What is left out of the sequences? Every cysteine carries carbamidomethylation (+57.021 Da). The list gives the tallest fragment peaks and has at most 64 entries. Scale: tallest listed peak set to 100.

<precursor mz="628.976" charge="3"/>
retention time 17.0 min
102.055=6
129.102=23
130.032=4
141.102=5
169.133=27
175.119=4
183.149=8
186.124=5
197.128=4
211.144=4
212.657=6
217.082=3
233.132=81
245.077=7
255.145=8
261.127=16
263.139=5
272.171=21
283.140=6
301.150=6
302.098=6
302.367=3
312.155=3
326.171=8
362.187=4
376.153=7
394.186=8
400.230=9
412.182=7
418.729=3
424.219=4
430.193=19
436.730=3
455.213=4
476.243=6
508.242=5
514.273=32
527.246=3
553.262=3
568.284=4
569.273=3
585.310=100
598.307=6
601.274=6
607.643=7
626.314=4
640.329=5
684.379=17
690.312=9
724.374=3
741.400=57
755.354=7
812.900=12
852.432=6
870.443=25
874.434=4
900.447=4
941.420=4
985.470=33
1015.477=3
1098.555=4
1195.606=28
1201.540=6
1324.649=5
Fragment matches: {"175.12": "y1", "272.17": "y2", "400.23": "y3", "514.27": "y4", "585.31": "y5", "684.38": "y6", "741.40": "y7", "870.44": "y8", "985.47": "y9", "1098.56": "y10", "1195.61": "y11", "598.31": "y11++", "1324.65": "y12", "812.90": "y15++", "261.13": "b2", "376.15": "b3", "690.31": "b6", "394.19": "b7++", "900.45": "b8", "1015.48": "b9", "508.24": "b9++", "1201.54": "b11", "601.27": "b11++", "255.15": "y2-NH3", "568.28": "y5-NH3", "724.37": "y7-NH3", "852.43": "y8-H2O", "197.13": "b2-CH4SO", "312.16": "b3-CH4SO", "626.31": "b6-CH4SO", "233.13": "a2", "607.64": "precursor-CH4SO+++", "183.15": "internal PL-CO", "186.12": "internal GK", "211.14": "internal PL", "217.08": "internal DE-CO", "245.08": "internal DE", "301.15": "internal DGK", "302.10": "internal DEG", "326.17": "internal PLD", "430.19": "internal DGKE", "455.21": "internal EPLD", "102.06": "imm(E)"}
What it could be:
1) M[Oxidation]IDGKEPLDEGVANQPR - 0.99
Molecular formula: C78H129N23O29S | Neutral mass: 1883.906 Da | Order taken from the database: M1-I2, G4-K5

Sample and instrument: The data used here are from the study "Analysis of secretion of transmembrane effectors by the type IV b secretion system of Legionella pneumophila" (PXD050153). Sample species: Legionella pneumophila. Proteolysis: trypsin. For these measurements the instrument was Q Exactive and fragmentation was done by HCD.